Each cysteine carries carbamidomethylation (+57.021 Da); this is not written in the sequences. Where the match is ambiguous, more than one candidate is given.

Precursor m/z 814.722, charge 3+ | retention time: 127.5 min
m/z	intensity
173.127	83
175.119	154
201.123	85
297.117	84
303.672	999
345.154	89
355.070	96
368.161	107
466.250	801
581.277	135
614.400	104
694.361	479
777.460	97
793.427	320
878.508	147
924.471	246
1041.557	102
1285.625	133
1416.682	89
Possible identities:
1. EGLMTTIHAYTGDQMVLDGPHR (prob. 90%)
Chemical formula: C104H164N30O34S2
Cleavages seen: 6 of 21
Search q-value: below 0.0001
From protein: Glyceraldehyde-3-phosphate dehydrogenase (gapC, Q8DVV3)
Protein positions: 173-194
Protein's organism: Streptococcus mutans
Observed mass: 2441.144 Da
Fragment matches: 175.119 y1; 466.250 y4; 581.277 y5; 694.361 y6; 793.427 y7; 924.471 y8

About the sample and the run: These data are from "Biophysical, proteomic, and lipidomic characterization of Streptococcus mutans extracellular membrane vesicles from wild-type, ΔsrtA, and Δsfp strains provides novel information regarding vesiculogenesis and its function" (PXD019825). Sample: Streptococcus mutans serotype C. Recorded for this sample: material: cytoplasmic membrane; medium: Terleckyj defined medium; genotype: wild type. Proteins were digested with trypsin. The spectra were recorded on Q Exactive HF.